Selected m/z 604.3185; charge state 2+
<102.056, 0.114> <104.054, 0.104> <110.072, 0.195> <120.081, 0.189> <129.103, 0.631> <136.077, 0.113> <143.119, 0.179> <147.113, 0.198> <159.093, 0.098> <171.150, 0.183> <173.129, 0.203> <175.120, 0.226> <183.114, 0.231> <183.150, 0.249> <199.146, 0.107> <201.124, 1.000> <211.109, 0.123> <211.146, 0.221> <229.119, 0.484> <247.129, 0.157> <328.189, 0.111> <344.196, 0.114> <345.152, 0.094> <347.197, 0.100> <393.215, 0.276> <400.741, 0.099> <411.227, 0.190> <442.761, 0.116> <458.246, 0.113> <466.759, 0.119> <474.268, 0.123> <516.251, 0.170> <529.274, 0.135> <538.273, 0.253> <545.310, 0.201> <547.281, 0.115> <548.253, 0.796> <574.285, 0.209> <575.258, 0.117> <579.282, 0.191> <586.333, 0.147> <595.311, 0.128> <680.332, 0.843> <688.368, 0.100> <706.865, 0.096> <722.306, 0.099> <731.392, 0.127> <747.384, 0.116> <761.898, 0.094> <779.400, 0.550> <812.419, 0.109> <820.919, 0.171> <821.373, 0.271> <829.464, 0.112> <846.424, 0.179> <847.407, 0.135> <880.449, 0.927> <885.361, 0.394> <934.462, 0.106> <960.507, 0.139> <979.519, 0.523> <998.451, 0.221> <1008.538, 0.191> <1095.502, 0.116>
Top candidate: EVVTVTTMAEK
Estimated confidence: 99%
Chemical formula: C51H90N12O19S; Calculated mass: 1206.6166 Da; Intensity explained: 43%; Backbone bonds with an ion: 7 of 10; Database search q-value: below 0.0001; Protein match: Methyl-accepting chemotaxis protein (DVU_1857, Q72AY3); Neutral mass: 1206.622 Da; Order not shown by the fragments: E1-V2, T7-M8, A9-E10
Identified fragments:
a1	102.056
immonium M	104.054
y1-H2O	129.103
y1	147.113
a2	201.124
b2-H2O	211.109
b2	229.119
b3	328.189
y3	347.197
b4-H2O	411.227
y5	579.282
p-H2O^2	595.311
y6	680.332
y7	779.400
y8	880.449
y9	979.519

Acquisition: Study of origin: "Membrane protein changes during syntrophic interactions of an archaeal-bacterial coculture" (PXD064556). Species in the dataset: Nitratidesulfovibrio vulgaris str. Hildenborough and Methanococcus maripaludis S2. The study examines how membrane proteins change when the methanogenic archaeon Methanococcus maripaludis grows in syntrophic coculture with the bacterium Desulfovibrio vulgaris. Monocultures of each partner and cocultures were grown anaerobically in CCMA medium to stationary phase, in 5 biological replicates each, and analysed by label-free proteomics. Sample conditions: material: whole cells; medium: CCMA medium, anaerobic, 37 °C; time: stationary phase. The digestion used trypsin. Instrument used: Orbitrap Exploris 480. Fragmentation used: HCD.